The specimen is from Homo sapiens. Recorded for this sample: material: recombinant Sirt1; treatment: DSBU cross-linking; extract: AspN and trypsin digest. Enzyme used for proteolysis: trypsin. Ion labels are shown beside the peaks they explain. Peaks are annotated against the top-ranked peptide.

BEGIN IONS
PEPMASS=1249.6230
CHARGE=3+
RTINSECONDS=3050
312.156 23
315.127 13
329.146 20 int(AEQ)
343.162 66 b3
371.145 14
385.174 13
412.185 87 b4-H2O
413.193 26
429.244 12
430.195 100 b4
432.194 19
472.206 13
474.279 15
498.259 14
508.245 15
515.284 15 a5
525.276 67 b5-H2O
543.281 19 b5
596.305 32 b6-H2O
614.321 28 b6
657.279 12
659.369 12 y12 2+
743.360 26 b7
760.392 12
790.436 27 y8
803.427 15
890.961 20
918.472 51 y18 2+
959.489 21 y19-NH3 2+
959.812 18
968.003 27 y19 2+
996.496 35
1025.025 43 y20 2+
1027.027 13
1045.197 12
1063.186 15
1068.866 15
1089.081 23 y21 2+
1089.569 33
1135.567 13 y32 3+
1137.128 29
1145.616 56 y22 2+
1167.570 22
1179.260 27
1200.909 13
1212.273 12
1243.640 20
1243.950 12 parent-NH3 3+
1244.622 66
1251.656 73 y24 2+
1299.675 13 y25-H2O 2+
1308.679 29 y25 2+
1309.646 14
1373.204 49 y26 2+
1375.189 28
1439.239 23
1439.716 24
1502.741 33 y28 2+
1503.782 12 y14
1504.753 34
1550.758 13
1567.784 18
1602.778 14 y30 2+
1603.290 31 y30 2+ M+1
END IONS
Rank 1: NVESIAEQMENPDLKNVGSSTGEKNERTSVAGTVR
Assignment confidence: fairly confident, 90%
Theoretical neutral mass: 3745.8177 Da
Explained intensity: 58%
Bonds covered: 16 of 34
Observed mass: 3745.847 Da
Residues whose order the peaks leave open: N1-E3, Q8-M9, P12-D13, G18-T21, G22-E23, K24-R27, T28-R35